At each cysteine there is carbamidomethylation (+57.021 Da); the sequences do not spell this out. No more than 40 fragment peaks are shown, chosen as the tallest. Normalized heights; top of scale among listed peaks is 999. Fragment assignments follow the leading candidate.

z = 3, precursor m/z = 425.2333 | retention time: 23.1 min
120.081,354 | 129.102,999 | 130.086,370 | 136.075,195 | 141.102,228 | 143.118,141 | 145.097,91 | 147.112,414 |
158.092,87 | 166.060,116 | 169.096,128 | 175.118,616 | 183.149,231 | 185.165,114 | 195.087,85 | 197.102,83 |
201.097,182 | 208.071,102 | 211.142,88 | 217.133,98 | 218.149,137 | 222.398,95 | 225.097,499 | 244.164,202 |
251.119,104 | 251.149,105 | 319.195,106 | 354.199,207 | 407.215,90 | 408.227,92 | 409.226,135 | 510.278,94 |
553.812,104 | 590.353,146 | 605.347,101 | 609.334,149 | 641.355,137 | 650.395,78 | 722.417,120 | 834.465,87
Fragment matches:
129.10,y1-H2O
225.10,b2
147.11,y1
130.09,y1-NH3
120.08,immonium F
590.35,y6
218.15,y2
409.23,y8-NH3++
319.20,y3
834.47,y8
197.10,a2
Putative IDs:
1. SHSKPFSALTAK - 99%
Modifications: none
Molecular formula: C57H92N16O17
Theoretical neutral mass: 1272.6826 Da
Precursor mass error: -3.6 ppm
Bond coverage: 6 of 11
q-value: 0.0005
Stretches of unproven order: S1-H2, S3-K4, P5-F6, S7-L9

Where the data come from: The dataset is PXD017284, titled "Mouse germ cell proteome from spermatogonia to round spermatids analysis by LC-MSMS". The sample derives from Mus musculus. Sample details: material: male germ cells; fraction: fraction 5. Enzyme used for proteolysis: trypsin. MS/MS on Q Exactive HF, fragmentation by HCD.